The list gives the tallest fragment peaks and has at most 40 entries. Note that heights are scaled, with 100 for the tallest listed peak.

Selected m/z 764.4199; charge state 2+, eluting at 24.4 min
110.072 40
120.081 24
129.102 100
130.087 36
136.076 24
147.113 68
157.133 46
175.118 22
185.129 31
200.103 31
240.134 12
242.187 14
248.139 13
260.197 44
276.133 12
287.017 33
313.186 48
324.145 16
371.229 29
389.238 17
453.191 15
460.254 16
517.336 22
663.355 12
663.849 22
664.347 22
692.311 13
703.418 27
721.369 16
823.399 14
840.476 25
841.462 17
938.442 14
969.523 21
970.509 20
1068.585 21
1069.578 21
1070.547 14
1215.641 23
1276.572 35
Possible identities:
1) LAQFVEHWKELK (confidence 0.99)
Mods: none | Formula: C73H110N18O18 | Theoretical neutral mass: 1526.8245 Da | Matched intensity: 76% | Bond coverage: 10 of 11 | From protein: Spectrin alpha chain, non-erythrocytic 1 (SPTAN1, Q13813) | Location: 1845-1856 | Observed mass: 1526.825 Da
Assigned peaks:
110.07  immonium H
120.08  immonium F
129.10  y1-H2O
130.09  y1-NH3
147.11  y1
157.13  a2
185.13  b2
200.10  int AQ
242.19  y2-H2O
248.14  int QF-CO
260.20  y2
276.13  int QF
313.19  b3
324.15  int HW
371.23  y3-H2O
389.24  y3
453.19  int EHW
460.25  b4
517.34  y4
663.36  y10-H2O++
663.85  y10-NH3++
664.35  y10-NH3++ M+1
703.42  y5
840.48  y6
969.52  y7
1068.59  y8
1215.64  y9

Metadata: Sample from Homo sapiens. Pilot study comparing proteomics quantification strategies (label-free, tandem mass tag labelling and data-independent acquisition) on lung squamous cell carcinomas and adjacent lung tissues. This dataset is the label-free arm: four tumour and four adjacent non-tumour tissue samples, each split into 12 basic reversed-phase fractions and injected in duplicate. Cleavage enzyme: trypsin. Fragmentation mode: HCD.